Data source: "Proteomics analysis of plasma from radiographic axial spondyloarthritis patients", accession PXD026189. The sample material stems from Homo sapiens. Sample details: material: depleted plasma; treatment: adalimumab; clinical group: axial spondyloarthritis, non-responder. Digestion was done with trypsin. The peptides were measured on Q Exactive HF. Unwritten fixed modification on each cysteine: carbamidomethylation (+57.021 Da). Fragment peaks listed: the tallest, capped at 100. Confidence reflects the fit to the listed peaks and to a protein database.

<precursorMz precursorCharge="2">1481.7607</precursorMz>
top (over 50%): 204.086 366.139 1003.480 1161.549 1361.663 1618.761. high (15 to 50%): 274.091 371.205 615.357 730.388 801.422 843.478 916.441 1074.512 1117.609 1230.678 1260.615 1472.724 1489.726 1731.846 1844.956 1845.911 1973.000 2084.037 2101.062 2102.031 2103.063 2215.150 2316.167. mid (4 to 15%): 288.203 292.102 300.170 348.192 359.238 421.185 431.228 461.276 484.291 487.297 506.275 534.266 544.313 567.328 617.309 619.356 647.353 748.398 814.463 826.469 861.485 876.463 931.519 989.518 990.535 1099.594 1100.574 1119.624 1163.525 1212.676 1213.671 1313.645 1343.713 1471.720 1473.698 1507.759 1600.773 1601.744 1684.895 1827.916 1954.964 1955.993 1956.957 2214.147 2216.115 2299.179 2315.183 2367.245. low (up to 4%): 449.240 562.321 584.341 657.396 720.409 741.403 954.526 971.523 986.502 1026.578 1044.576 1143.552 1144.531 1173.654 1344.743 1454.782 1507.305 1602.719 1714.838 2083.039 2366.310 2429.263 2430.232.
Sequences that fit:
- LWAYLTIQQLLEQTVSASDADQQALR via the M+1 peak, probability 0.90
Modifications: none
Bonds covered: 23 of 25
Organism: Homo sapiens
Labelled peaks:
288.203  y(2)
359.238  y(3)
487.297  y(4)
615.357  y(5)
730.388  y(6)
801.422  y(7)
916.441  y(8)
1003.480  y(9)
1074.512  y(10)
1161.549  y(11)
1260.615  y(12)
1361.663  y(13)
1489.726  y(14)
1618.761  y(15)
1731.846  y(16)
1844.956  y(17)
1973.000  y(18)
2101.062  y(19)
2214.147  y(20)
2315.183  y(21)
300.170  b(2)
371.205  b(3)
534.266  b(4)
647.353  b(5)
748.398  b(6)
861.485  b(7)
1117.609  b(9)
1230.678  b(10)
1143.552  y(11)-H2O
1144.531  y(11)-NH3
1471.720  y(14)-H2O
1600.773  y(15)-H2O
1601.744  y(15)-NH3
1714.838  y(16)-NH3
1827.916  y(17)-NH3
1954.964  y(18)-H2O
1955.993  y(18)-NH3
2083.039  y(19)-H2O
2084.037  y(19)-NH3
843.478  b(7)-H2O
971.523  b(8)-H2O
1099.594  b(9)-H2O
1100.574  b(9)-NH3
1212.676  b(10)-H2O
1213.671  b(10)-NH3
1454.782  b(12)-H2O
1684.895  b(14)-NH3
2215.150  b(20)-NH3
506.275  a(4)
619.356  a(5)
720.409  a(6)
348.192  int(AYL)
421.185  int(WAY)
449.240  int(AYLT)
1472.724  y(14)-H2O iso1